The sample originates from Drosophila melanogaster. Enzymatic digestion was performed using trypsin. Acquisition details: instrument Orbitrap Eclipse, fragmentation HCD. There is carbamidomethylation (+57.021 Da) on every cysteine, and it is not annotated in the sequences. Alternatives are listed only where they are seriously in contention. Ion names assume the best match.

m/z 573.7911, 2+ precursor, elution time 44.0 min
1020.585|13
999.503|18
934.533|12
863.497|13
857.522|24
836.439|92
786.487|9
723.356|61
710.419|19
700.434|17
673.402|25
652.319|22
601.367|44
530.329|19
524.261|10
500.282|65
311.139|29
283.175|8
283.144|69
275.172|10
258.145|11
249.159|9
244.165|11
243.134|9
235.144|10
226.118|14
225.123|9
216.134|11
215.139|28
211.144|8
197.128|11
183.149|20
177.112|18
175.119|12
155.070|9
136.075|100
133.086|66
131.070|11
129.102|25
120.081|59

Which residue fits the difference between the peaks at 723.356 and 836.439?
It works out to 113.083, which fits leucine or isoleucine (L/I) (residue mass 113.084).

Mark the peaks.
175.119 y1 +R; 524.261 y3 +WY; 652.319 y4 +Q; 723.356 y5 +A; 836.439 y6 +L; 999.503 y7 +Y; 311.139 b2 +FY; 283.144 a2; 120.081 imm. F; 136.075 imm. Y

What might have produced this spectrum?
FYLAQWYR (confidence 99%)